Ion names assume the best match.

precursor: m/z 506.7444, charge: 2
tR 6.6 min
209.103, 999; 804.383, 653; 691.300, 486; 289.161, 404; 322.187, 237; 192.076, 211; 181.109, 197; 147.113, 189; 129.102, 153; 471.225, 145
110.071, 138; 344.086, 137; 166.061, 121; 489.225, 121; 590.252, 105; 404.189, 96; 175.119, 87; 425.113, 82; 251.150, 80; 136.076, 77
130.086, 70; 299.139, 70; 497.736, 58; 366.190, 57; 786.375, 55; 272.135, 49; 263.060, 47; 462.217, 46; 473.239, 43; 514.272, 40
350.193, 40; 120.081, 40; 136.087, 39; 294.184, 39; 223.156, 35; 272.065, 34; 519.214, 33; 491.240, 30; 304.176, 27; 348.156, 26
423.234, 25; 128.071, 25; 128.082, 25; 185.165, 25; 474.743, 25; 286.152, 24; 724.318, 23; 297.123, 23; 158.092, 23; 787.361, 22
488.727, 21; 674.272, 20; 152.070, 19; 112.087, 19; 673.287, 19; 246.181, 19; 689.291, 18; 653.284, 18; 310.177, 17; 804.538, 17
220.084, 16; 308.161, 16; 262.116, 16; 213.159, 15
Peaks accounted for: y1 = 175.119, y2 = 289.161, y3 = 404.189, y4 = 519.214, y5 = 590.252, y6 = 691.300, y7 = 804.383, y8++ = 471.225, b2 = 209.103, b3 = 322.187, b4 = 423.234, b7 = 724.318, y1-NH3 = 158.092, y2-NH3 = 272.135, y6-H2O = 673.287, y6-NH3 = 674.272, y7-H2O = 786.375, y7-NH3 = 787.361, y8-H2O++ = 462.217, b3-H2O = 304.176, a2 = 181.109, parent-H2O++ = 497.736, int HL-CO = 223.156, int HL = 251.150, immonium H = 110.071, immonium R-NH3 = 112.087
Candidate: AHLTADDNR
Estimated confidence: very high, 99%
Mods: none
Theoretical neutral mass: 1011.4734 Da
Precursor mass error: +0.9 ppm
Explained intensity: 67%
Bond coverage: 8 of 8
Protein match: Uncharacterized protein (AXG93_2507s1200, A0A176W5J6)
Location: 62-70
Neutral mass: 1011.474 Da

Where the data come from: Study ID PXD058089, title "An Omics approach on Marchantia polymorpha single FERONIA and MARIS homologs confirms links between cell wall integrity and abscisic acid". The biological source of the sample is Marchantia polymorpha. Experimental condition: run type: fraction series; material: thallus with rhizoids; pooled conditions: Tak-1, Tak-2, Mpfer-1, Mpmri-1; extract: strong cation exchange fractionation; fraction: SCX fraction 8. Cleavage enzyme: trypsin. The fragmentation method was HCD, and the measurements were made on Q Exactive Plus.